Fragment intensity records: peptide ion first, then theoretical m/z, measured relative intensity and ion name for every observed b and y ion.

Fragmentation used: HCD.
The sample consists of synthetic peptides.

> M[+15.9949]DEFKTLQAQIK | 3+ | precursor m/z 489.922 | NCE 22
147.113	19	y1
230.150	3	y4^2
260.197	6	y2
263.070	35	b2
294.179	10	y5^2
350.721	13	y6^2
384.665	6	b6^2
388.255	10	y3
392.112	19	b3
401.245	6	y7^2
441.207	13	b7^2
459.293	68	y4
465.293	32	y8^2
505.237	13	b8^2
538.827	97	y9^2
539.181	10	b4
587.351	84	y5
603.348	87	y10^2
604.784	10	b10^2
660.862	100	y11^2
667.276	6	b5
700.435	13	y6
768.323	13	b6
801.483	16	y7

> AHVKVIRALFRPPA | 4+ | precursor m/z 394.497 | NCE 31
187.108	9	y2
209.103	100	b2
218.637	2	b4^2
220.634	32	y4^2
268.171	2	b5^2
284.160	11	y3
308.172	42	b3
330.219	4	b9^3
379.241	4	b10^3
386.229	3	y7^2
402.764	11	b7^2
431.275	18	b11^3
436.267	3	b4
438.282	21	b8^2
440.262	67	y4
456.294	2	y12^3
463.626	22	b12^3
494.824	67	b9^2
501.981	18	y13^3
520.822	40	y9^2
535.335	2	b5
568.359	53	b10^2
570.356	23	y10^2
587.330	7	y5
634.404	16	y11^2
646.409	2	b11^2
683.938	5	y12^2
771.451	2	y7
875.557	2	b8

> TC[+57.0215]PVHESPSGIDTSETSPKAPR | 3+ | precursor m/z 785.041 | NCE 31
175.119	8	y1
262.086	100	b2
272.172	42	y2
284.682	25	y5^2
328.198	19	y6^2
343.209	22	y3
359.138	11	b3
378.722	19	y7^2
443.243	14	y8^2
458.207	19	b4
471.304	8	y4
486.759	25	y9^2
526.727	11	b10^2
537.283	36	y10^2
568.357	100	y5
594.796	25	y11^2
595.266	28	b5
640.782	17	b12^2
651.338	8	y12^2
655.389	53	y6
679.849	8	y13^2
691.306	14	b13^2
723.365	8	y14^2
724.308	33	b6
756.436	86	y7
771.892	81	y15^2
811.340	33	b7
815.408	64	y16^2
879.929	44	y17^2
885.479	53	y8
948.458	89	y18^2
972.511	69	y9
995.425	6	b9
997.993	8	y19^2
1041.476	6	b20^2
1046.519	61	y20^2
1052.447	33	b10
1073.559	47	y10
1165.531	22	b11
1188.585	56	y11
1280.558	14	b12
1358.691	8	y13
1381.605	6	b13
1445.723	6	y14
1542.776	17	y15
1629.808	8	y16

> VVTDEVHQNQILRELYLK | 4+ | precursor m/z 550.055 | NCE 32
147.113	16	y1
199.144	18	b2
260.197	8	y2
423.260	2	y3
467.790	1	y7^2
518.963	8	y12^3
551.986	5	y13^3
588.361	1	y9^2
595.000	7	y14^3
633.343	12	y15^3
645.382	6	y10^2
667.025	100	y16^3
700.048	18	y17^3
709.412	16	y11^2
777.941	36	y12^2
780.389	2	b7
827.475	9	y13^2
891.997	10	y14^2
949.510	8	y15^2
1000.034	3	y16^2
1417.816	1	y11

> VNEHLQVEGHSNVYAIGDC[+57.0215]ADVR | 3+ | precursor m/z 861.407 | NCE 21
274.187	25	y2
722.352	75	b13^2
792.331	75	y7
803.884	50	b14^2
839.403	100	b15^2
895.945	75	b16^2
976.452	25	y9
1139.515	50	y10

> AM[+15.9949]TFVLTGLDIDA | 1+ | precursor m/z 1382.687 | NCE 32
205.082	9	y2
219.080	78	b2
320.127	100	b3
433.193	6	y4
467.196	68	b4
566.264	63	b5
679.348	22	b6
780.396	10	b7
837.417	9	b8

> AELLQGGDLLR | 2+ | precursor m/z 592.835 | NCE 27
175.119	5	y1
201.087	49	b2
288.203	4	y2
314.171	84	b3
379.711	11	y7^2
401.287	6	y3
427.255	18	b4
436.253	10	y8^2
492.795	10	y9^2
516.314	2	y4
555.314	5	b5
573.336	12	y5
612.335	1	b6
630.357	100	y6
758.416	86	y7
871.500	39	y8
984.584	13	y9